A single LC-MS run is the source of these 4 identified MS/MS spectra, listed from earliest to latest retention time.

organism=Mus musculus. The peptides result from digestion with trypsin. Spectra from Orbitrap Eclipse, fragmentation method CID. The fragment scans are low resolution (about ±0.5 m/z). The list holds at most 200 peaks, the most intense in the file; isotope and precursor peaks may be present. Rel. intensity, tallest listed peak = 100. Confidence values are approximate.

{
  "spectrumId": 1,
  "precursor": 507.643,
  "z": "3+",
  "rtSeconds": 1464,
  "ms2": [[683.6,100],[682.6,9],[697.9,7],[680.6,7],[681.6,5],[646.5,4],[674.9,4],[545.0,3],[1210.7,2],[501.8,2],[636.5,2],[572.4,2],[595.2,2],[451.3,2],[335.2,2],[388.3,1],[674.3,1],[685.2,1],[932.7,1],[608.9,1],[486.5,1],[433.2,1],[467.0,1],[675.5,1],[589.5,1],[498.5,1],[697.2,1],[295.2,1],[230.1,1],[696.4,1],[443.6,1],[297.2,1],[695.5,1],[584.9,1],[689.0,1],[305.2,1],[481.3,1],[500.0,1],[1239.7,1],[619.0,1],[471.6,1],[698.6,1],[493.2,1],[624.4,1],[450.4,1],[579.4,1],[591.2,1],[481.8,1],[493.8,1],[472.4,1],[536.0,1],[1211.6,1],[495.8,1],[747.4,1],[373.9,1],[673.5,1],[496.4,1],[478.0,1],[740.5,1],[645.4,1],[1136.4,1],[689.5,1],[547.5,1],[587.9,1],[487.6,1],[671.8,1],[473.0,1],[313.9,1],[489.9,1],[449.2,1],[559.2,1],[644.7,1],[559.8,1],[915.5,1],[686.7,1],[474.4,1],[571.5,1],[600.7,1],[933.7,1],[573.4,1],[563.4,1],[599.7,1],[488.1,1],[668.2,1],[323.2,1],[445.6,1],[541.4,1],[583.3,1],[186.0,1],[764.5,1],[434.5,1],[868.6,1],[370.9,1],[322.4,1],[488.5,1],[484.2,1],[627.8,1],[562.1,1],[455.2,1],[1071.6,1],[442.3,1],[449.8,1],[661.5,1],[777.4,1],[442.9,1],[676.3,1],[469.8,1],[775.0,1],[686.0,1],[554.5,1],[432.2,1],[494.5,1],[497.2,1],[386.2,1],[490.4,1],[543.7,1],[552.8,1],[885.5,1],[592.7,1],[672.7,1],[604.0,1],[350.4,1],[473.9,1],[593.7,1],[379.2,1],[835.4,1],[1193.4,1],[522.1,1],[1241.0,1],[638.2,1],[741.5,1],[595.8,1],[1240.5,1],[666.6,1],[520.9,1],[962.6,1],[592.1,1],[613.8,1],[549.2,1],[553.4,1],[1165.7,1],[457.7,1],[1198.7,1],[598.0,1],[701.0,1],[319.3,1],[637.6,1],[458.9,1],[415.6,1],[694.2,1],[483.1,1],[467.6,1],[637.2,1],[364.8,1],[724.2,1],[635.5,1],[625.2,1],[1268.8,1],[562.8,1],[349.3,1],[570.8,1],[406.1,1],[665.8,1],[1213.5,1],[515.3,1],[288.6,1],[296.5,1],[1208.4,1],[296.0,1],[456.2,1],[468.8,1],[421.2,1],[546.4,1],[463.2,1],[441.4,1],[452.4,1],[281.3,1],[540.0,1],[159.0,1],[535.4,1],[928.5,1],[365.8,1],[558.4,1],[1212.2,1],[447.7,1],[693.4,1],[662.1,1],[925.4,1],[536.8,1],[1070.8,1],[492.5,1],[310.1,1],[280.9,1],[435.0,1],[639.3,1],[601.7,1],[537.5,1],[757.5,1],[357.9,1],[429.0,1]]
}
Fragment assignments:
m/z 545.0: y7^2
m/z 501.8: p-18^3
Peptide call: [TMTpro]-QRPAQGQK[TMTpro] - probable, 90%

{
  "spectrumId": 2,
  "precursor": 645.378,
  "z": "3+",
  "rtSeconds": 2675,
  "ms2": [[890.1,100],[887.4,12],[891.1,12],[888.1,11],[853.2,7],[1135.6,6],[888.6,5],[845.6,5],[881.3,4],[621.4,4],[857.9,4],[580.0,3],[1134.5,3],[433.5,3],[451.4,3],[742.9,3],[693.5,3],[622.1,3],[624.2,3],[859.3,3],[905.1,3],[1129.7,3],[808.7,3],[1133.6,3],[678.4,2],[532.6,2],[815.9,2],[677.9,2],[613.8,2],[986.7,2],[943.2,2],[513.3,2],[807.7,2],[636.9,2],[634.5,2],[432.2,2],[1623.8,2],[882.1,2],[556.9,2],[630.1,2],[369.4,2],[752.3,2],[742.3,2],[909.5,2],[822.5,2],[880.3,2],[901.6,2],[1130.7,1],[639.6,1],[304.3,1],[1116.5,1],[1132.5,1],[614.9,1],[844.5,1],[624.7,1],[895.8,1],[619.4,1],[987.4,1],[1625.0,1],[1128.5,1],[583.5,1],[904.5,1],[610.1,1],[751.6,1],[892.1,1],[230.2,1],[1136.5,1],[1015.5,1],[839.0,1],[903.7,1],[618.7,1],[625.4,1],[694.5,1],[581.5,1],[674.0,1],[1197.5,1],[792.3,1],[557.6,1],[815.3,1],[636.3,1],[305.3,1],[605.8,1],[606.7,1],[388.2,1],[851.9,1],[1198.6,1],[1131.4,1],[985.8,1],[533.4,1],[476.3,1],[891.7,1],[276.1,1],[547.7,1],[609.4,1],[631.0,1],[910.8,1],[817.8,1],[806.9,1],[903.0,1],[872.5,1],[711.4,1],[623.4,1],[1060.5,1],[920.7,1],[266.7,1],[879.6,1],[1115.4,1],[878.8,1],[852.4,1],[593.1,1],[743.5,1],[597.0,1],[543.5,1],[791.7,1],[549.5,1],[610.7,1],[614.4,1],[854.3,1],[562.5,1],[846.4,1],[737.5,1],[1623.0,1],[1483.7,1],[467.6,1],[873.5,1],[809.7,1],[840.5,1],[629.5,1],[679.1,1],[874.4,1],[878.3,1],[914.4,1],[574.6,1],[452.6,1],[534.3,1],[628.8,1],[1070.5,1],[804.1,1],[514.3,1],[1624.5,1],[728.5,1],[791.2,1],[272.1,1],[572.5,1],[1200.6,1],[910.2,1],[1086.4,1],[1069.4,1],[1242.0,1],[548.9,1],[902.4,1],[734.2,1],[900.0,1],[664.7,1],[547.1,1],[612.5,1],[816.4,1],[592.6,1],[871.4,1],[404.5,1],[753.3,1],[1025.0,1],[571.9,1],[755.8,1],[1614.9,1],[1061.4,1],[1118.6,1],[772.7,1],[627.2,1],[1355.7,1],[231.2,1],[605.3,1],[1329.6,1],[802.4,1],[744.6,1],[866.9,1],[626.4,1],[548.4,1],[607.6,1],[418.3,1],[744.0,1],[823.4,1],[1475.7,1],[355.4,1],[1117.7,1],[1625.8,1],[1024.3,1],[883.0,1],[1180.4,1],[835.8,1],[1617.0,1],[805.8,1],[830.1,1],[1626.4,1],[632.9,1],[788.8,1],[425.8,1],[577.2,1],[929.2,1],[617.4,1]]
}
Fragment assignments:
m/z 621.4: b5^2
m/z 451.4: y1
m/z 742.9: b7^2
m/z 693.5: y3
m/z 677.9: b6^2
m/z 694.5: y3+i
m/z 452.6: y1+i
Peptide call: [TMTpro]-K[TMTpro]QC[Carbamidomethyl]SELEK[TMTpro] - probable, 90%

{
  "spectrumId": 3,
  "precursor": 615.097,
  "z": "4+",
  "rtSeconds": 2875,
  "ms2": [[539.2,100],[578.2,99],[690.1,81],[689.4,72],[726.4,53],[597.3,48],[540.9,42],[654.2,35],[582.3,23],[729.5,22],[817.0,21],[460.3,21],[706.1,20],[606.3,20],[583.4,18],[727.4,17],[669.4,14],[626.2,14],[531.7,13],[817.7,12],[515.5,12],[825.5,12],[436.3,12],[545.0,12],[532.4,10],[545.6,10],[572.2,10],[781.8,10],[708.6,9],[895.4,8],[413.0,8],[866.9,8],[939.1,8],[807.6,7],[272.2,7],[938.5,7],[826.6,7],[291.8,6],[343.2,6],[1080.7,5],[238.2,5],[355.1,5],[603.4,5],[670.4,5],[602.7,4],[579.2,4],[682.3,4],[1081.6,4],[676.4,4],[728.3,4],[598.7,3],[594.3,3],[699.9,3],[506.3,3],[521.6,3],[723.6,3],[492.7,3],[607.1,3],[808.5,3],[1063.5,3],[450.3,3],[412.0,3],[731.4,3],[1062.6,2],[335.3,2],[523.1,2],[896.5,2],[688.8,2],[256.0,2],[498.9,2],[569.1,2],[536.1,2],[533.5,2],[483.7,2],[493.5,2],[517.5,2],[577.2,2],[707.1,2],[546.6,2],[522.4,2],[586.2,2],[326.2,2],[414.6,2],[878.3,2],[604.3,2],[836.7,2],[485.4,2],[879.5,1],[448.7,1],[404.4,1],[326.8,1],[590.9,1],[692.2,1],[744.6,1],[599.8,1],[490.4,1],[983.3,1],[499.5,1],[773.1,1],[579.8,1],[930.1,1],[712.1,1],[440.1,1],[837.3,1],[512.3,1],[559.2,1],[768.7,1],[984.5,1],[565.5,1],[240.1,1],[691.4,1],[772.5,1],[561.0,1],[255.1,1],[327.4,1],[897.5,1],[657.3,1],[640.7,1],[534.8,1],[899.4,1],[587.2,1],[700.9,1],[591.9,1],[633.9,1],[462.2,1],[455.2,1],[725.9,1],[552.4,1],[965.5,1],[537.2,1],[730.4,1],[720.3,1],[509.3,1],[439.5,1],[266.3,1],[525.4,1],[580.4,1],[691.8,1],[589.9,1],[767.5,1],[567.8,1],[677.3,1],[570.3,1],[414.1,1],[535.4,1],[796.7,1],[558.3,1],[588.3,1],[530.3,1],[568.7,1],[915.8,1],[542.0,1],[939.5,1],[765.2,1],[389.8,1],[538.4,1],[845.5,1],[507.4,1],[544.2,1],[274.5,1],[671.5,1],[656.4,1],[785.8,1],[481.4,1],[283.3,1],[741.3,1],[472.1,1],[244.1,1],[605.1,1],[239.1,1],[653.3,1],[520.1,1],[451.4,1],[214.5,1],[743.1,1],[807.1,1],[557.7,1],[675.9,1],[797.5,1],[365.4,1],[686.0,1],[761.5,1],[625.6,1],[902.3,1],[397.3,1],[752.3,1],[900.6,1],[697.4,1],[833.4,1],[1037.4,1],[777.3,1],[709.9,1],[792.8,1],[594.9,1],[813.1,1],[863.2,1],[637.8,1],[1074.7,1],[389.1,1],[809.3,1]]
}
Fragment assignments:
m/z 689.4: b12^2
m/z 726.4: y8
m/z 540.9: y12^2
m/z 654.2: b11^2
m/z 582.3: y6
m/z 817.0: b15^2
m/z 727.4: y8+i
m/z 669.4: y7
m/z 825.5: y9
m/z 532.4: b2
m/z 781.8: b14^2
m/z 895.4: b17^2
m/z 272.2: y2
m/z 938.5: b18^2
m/z 826.6: y9+i
m/z 291.8: y6^2
m/z 343.2: y3
m/z 1080.7: y12
m/z 670.4: y7+i
m/z 1081.6: y12+i
m/z 450.3: b6^2
m/z 731.4: y17^2
m/z 1062.6: y12-18
m/z 498.9: b7^2
m/z 533.5: b2+i
Peptide call: [TMTpro]-RAPAAQPPAAAAPSAVGSPAAAPR - confident, 99%

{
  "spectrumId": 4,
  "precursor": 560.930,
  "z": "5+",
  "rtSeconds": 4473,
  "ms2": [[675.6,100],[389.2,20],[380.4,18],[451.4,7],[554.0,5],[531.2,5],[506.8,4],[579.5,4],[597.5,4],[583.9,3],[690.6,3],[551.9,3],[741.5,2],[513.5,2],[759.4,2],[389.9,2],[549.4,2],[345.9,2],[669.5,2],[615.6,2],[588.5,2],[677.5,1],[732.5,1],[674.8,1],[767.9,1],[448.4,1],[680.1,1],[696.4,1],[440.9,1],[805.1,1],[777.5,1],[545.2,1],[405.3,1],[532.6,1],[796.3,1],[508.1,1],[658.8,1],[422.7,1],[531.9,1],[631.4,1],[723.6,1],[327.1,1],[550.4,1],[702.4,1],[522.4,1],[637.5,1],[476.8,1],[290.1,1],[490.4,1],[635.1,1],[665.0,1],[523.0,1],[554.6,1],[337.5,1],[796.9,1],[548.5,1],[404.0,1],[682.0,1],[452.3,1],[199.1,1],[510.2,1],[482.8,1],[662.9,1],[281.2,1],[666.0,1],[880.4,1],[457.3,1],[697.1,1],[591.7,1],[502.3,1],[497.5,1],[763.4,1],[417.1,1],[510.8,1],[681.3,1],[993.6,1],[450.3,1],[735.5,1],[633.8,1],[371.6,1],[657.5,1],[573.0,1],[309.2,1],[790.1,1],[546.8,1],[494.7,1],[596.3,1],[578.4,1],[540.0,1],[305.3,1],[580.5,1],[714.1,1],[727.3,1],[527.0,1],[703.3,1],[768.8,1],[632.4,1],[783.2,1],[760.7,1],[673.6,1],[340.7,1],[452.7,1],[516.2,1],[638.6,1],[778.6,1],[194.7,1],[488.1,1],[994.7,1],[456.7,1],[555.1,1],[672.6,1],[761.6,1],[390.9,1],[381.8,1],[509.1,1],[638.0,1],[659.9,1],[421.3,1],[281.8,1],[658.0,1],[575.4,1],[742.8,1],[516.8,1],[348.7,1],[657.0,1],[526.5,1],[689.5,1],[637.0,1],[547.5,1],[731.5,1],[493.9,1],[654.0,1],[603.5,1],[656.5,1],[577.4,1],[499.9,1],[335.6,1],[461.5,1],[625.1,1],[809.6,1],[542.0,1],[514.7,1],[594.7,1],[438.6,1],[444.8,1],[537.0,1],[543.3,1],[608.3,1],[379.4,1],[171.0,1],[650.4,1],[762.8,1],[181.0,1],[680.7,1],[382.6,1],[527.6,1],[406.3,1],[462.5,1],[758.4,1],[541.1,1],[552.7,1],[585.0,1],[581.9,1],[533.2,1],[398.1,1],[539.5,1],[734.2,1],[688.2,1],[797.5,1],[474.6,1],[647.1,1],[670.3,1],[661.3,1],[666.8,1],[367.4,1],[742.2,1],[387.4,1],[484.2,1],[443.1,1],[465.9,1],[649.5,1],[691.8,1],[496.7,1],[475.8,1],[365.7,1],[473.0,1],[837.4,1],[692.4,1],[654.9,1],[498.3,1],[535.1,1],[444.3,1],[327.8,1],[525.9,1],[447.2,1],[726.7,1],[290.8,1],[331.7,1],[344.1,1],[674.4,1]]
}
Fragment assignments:
m/z 675.6: b13^3
m/z 389.2: y4^2
m/z 380.4: y4-18^2
m/z 451.4: y1
m/z 597.5: b2
m/z 452.3: y1+i
Peptide call: [TMTpro]-EYVIALHMTTAGK[TMTpro]PTQK[TMTpro] - confident, 99%